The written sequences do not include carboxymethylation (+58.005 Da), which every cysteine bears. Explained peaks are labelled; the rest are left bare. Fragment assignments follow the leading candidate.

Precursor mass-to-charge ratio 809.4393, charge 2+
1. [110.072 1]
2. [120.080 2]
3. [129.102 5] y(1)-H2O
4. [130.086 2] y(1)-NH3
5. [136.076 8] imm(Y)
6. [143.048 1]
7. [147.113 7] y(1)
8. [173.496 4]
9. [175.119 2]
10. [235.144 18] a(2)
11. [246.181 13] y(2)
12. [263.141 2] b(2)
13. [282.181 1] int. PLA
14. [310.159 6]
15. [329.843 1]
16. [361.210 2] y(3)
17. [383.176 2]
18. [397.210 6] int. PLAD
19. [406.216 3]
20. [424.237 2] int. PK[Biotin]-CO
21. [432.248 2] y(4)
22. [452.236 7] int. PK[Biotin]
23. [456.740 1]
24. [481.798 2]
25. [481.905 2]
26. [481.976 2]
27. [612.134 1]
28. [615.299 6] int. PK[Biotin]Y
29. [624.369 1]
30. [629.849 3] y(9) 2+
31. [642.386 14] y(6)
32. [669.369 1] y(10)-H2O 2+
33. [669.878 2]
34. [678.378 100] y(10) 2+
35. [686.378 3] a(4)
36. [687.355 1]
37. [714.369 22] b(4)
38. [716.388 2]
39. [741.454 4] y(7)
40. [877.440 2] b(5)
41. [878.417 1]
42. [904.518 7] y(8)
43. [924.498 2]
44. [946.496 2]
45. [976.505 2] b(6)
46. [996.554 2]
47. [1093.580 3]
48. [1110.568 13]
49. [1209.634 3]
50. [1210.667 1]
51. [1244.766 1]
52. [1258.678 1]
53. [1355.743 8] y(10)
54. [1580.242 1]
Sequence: YVPK[Biotin]YVPLADVK
Estimated confidence: good
Could also be: none found
Elemental formula: C78H120N16O19S; Error: +0.3 ppm; Intensity explained: 79%; Bond coverage: 9 of 11; Observed mass: 1616.864 Da

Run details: Organism of origin: Homo sapiens. BioID proximity labelling in immortalized human podocytes with BirA-tagged RhoA, Rac1 and Cdc42 baits. Baits cover wild-type, nucleotide-free and constitutively active forms to map interactors of each nucleotide state. Sample details: material: immortalized podocytes, streptavidin pulldown; treatment: BioID bait Rac1; genotype: wild type. The protein sample was treated with trypsin for digestion. Data were collected on Orbitrap Fusion.